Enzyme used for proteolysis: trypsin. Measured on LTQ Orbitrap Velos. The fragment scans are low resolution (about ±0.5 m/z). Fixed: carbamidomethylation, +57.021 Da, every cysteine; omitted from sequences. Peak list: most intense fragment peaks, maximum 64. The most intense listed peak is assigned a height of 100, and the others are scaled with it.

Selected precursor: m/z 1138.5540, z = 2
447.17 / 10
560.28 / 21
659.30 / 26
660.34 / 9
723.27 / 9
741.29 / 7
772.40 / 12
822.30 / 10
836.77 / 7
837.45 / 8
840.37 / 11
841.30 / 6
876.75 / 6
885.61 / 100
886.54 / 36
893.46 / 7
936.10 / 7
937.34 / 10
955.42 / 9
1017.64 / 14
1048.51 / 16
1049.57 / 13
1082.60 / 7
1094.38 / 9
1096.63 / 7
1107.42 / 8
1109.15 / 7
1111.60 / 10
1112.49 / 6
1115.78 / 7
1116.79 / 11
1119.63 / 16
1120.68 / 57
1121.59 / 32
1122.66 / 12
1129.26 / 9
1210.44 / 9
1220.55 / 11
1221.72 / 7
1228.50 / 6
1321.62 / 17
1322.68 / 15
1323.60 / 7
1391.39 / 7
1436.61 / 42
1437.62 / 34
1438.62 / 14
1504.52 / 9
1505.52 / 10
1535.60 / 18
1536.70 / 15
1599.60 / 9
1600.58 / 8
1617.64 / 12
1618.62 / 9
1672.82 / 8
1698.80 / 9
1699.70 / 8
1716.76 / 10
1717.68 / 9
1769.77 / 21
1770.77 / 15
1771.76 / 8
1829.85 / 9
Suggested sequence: [+42.0106]-AEYTPHVDTGDYIIVLNADK
Confidence: 0.75
Measured neutral mass: 2275.093 Da
Peak assignments:
447.17 y(4)
560.28 y(5) +L
659.30 y(6) +V
772.40 y(7) +I
1048.51 y(9) +YI
1220.55 y(11) +GD
1321.62 y(12) +T
1436.61 y(13) +D
1535.60 y(14) +V
1672.82 y(15) +H
836.77 y(15)++
1769.77 y(16) +P
936.10 y(17)++ +T
1017.64 y(18)++ +Y
741.29 b(6)
840.37 b(7) +V
955.42 b(8) +D
1228.50 b(11) +TGD
1391.39 b(12) +Y
1504.52 b(13) +I
1617.64 b(14) +I
1716.76 b(15) +V
1829.85 b(16) +L
723.27 b(6)-H2O
822.30 b(7)-H2O
937.34 b(8)-H2O
1210.44 b(11)-H2O
1599.60 b(14)-H2O
1698.80 b(15)-H2O
885.61 y(16)++ or y(8)
660.34 y(6) iso1
841.30 b(7) iso1
1049.57 y(9) iso1
1221.72 y(11) iso1
1322.68 y(12) iso1
1437.62 y(13) iso1
1505.52 b(13) iso1
1536.70 y(14) iso1
1600.58 b(14)-H2O iso1
1618.62 b(14) iso1
1699.70 b(15)-H2O iso1
1717.68 b(15) iso1
1770.77 y(16) iso1